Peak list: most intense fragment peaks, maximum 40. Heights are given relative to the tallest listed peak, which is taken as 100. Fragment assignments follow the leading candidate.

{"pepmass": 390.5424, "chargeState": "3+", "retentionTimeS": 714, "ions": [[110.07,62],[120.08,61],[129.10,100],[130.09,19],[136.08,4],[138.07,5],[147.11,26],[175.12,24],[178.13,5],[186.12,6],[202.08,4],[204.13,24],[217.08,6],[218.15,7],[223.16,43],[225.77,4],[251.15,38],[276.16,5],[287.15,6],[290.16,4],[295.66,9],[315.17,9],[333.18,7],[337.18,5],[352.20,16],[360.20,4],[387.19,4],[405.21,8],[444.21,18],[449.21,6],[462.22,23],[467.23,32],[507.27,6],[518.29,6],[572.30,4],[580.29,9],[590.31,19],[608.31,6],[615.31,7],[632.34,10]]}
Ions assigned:
110.07 Imm-H
129.10 y1-H2O
130.09 y1-NH3
147.11 y1
186.12 y2-H2O
204.13 y2
217.08 int. TD
223.16 a2
251.15 b2
287.15 y5-NH3++
295.66 y5++
315.17 y3-H2O
333.18 y3
352.20 b3
387.19 int. KEE
444.21 y4-H2O
449.21 b4-H2O
462.22 y4
467.23 b4
572.30 y5-H2O
590.31 y5
Candidate sequences: {"HITDLKEEGK": "tentative", "HLTDLKEEGK": "tentative"}
The sequence fits with Ile and with Leu.

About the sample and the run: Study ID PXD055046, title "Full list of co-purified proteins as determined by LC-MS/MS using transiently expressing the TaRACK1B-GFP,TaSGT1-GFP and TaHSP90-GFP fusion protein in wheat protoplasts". Species sampled: Triticum aestivum. Peptides were generated by digestion with trypsin. Precursors were fragmented using HCD.